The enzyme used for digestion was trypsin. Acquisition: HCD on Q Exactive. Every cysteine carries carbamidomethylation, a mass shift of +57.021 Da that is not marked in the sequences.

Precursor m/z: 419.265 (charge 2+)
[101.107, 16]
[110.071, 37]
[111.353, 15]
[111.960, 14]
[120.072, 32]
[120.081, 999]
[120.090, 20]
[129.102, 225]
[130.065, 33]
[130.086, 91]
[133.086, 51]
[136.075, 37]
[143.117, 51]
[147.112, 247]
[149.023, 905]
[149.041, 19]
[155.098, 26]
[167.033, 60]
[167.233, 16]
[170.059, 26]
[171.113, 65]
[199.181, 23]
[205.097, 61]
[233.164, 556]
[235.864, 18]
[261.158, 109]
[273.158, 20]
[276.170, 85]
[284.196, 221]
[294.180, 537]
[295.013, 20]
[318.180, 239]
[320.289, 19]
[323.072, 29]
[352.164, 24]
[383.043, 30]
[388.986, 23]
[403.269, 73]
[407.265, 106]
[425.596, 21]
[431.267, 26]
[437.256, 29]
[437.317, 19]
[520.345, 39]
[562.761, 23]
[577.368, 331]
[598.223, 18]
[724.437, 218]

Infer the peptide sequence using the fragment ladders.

Precursor (2+) at m/z 419.265: neutral mass 836.515 Da.

y series, C-terminal end first, starting from the mass of water plus a proton (19.018):
y1 147.112: +128.094 = K
y2 294.180: +147.068 = F
y3 407.265: +113.085 = L/I
y4 520.345: +113.080 = L/I
y5 577.368: +57.023 = G
y6 724.437: +147.069 = F
Final y -> MH+: 113.09 = L/I

We read the b series from the N-terminus, starting from a proton (1.007):
b2 261.158: +260.151 = perhaps F + L/I (order unknown)
b3 318.180: +57.022 = G
b4 431.267: +113.087 = L/I
Last b -> MH+ - H2O (whole peptide): 388.25 = unidentified residues

Spectrum assigned to LFGLIFK (calc. 836.516 Da). Note that the steps do not separate L from I.

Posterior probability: 99%
Annotation: y1 +K (147.11); y2 +F (294.18); y3 +I (407.27); y4 +L (520.35); y5 +G (577.37); y6 +F (724.44); b2 +LF (261.16); b3 +G (318.18); b4 +L (431.27); y1-H2O (129.10); y1-NH3 (130.09); y2-H2O (276.17); a2 (233.16); a4 (403.27); int. GL-CO (143.12); int. GL (171.11); int. FG (205.10); int. GLI (284.20); immonium K (101.11); immonium F (120.08)